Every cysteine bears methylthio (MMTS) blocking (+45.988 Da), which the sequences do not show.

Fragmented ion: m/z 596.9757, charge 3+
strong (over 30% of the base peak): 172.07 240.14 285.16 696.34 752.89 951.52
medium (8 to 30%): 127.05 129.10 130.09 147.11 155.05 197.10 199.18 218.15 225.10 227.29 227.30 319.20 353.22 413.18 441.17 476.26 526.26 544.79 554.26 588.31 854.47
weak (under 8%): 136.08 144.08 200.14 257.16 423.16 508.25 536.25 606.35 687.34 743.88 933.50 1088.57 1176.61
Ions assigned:
| m/z | ion |
|---|---|
| 172.07 | b2 |
| 951.52 | y9 |
| 696.34 | y13²⁺ |
| 752.89 | y14²⁺ |
| 285.16 | b3 |
| 155.05 | b2-NH3 |
| 147.11 | y1 |
| 218.15 | y2 |
| 129.10 | y1-H2O |
| 225.10 | int SH |
| 544.79 | y10²⁺ |
| 441.17 | int SESH |
| 588.31 | y11²⁺ |
| 319.20 | y3 |
| 130.09 | y1-NH3 |
| 854.47 | y8 |
| 197.10 | int SH-CO |
| 476.26 | y9²⁺ |
| 257.16 | a3 |
| 743.88 | y14-H2O²⁺ |
| 933.50 | y9-H2O |
| 200.14 | y2-H2O |
| 687.34 | y13-H2O²⁺ |
| 1088.57 | y10 |
| 144.08 | a2 |
| 606.35 | y6 |
Possible identities:
* GNLLSESHPTFSSLTAK (very strong)
PTMs: none
Formula: C78H125N21O27
Error: -0.1 ppm
Cleavages seen: 11 of 16
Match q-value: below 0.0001

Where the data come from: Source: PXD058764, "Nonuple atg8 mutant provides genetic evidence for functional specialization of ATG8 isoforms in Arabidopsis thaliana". The sample was taken from Arabidopsis thaliana. Digested with trypsin. Measured on Orbitrap Exploris 480 (HCD).